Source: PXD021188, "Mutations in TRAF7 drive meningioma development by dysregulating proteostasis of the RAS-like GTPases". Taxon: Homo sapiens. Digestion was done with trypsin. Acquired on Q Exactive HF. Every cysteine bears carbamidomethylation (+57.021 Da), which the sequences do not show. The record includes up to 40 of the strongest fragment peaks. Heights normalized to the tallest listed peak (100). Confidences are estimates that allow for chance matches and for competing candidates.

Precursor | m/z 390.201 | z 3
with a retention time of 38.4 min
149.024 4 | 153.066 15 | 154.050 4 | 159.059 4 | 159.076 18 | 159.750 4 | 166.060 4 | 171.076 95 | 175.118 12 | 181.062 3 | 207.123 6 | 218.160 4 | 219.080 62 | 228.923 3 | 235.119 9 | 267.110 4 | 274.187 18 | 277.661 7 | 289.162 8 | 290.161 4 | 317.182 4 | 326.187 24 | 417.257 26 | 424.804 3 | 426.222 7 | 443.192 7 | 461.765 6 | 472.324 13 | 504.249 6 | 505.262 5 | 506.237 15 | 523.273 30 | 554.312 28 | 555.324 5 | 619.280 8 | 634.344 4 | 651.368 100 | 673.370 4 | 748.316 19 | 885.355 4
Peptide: DMTGLPHNRK, good, 90%
Modified residues: none | Bonds covered: 4 of 9 | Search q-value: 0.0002 | Protein: Arf-GAP domain and FG repeat-containing protein 1 (AGFG1, P52594) | Taxon: Homo sapiens | Order not shown by the fragments: D1-M2, T3-L5, N8-K10
Fragment assignments: {"159.08": "TG internal", "207.12": "PH-CO internal", "219.08": "a2", "235.12": "PH internal", "277.66": "y4²⁺", "326.19": "y5²⁺", "417.26": "y3", "461.77": "y8²⁺", "505.26": "PHNR internal", "554.31": "y4", "634.34": "y5-NH3", "651.37": "y5"}